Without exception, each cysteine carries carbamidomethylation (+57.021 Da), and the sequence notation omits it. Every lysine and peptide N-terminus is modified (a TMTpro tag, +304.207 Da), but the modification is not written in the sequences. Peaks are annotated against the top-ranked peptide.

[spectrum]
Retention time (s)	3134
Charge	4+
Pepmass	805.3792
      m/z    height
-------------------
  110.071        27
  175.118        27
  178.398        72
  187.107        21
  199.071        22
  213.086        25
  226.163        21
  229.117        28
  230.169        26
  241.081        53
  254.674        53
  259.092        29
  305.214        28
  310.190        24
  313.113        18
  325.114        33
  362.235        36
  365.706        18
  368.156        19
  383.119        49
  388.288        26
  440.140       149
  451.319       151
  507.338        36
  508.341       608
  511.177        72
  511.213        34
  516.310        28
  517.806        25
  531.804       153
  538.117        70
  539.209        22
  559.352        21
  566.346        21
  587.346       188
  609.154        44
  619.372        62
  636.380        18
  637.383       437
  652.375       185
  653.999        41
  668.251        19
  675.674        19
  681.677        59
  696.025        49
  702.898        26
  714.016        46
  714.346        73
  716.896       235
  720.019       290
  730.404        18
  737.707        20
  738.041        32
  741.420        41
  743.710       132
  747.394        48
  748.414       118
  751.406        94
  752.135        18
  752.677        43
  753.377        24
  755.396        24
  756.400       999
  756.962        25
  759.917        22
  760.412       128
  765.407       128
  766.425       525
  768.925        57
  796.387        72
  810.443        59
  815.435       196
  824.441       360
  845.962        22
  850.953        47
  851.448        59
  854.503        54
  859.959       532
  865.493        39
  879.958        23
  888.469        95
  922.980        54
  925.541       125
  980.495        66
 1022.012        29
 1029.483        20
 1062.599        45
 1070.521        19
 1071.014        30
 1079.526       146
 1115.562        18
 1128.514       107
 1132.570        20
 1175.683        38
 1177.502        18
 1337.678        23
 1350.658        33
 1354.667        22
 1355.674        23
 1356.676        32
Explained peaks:
y1+ +K	451.319
y1++	226.163
y2+ +G	508.341
y2++	254.674
y3+ +E	637.383
y4+ +E	766.425
y5+ +V	865.493
b1+ +G	362.235
b3+ +PG	516.310
b4+ +A	587.346
b6+ +PG	741.420
b7+ +L	854.503
b8+ +A	925.541
b9+ +H	1062.599
b9++	531.804
b10+ +L	1175.683
b11++ +Q	652.375
b12++ +E	716.896
b13++ +S	760.412
b14++ +Q	824.441
b15++ +A	859.959
b16++ +G	888.469
b18++ +S[+79.9663]D	1029.483
b20++ +T[+79.9663]D	1177.502
y3-H2O+	619.372
y3-H2O++	310.190
y4-H2O+	748.414
b13-H2O++	751.406
b14-H2O++	815.435
b15-H2O++	850.953
b15-NH3++	851.448
b16-NH3++	879.958
b17-H3PO4++	922.980
b18-H3PO4++	980.495
b20-H3PO4++	1128.514
a4+	559.352
internal-VE	229.117
internal-EE-H2O	241.081
internal-EE	259.092
imm. H	110.071
intact tag	305.214
Suggested sequence: GPGAPGLAHLQESQAGS[+79.9663]DT[+79.9663]DVEEGK
Probability: 0.80
Next best: GPGAPGLAHLQES[+79.9663]QAGSDT[+79.9663]DVEEGK - 0.15
Positional isomers that this scan does not fully resolve.
Protein's organism: Homo sapiens | Precursor neutral mass: 3217.488 Da

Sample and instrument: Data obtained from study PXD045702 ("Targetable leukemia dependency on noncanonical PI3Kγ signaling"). The sample derives from Homo sapiens. Experimental condition: extract: phosphopeptide enrichment (Fe-NTA). The proteins underwent trypsin digestion. Mass spectrometer Orbitrap Fusion Lumos, fragmentation HCD.